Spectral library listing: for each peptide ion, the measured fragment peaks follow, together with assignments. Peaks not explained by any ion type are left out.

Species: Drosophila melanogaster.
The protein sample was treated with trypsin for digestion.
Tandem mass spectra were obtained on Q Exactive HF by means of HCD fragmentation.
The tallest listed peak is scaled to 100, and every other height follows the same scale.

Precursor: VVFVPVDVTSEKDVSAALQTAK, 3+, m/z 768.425
101.071 9 imm. Q
120.081 85 imm. F
129.102 18 y1-H2O
147.113 14 y1
169.134 22 int. VP-CO
171.149 100 a2
197.128 19 int. VP
199.144 97 b2
218.150 10 y2
219.149 37 int. VF-CO
242.150 9 int. LQ
247.144 18 int. VF
301.191 19 y3-H2O
312.155 45 int. PVD
319.199 16 y3
346.213 58 b3
411.225 18 int. VPVD
447.257 9 y4
512.274 8 int. PVDVT
560.342 8 y5
789.448 15 y8
831.931 14 y16(2+)
888.521 7 y9
920.987 7 y18-H2O(2+)
921.489 10 y18-NH3(2+)
929.992 69 y18(2+)
979.530 7 y19(2+)
980.029 9 y19(2+) iso1
1003.540 16 y10
1053.064 9 y20(2+)
1131.646 9 y11
1347.715 11 y13
1448.761 12 y14
Probability correct: 0.99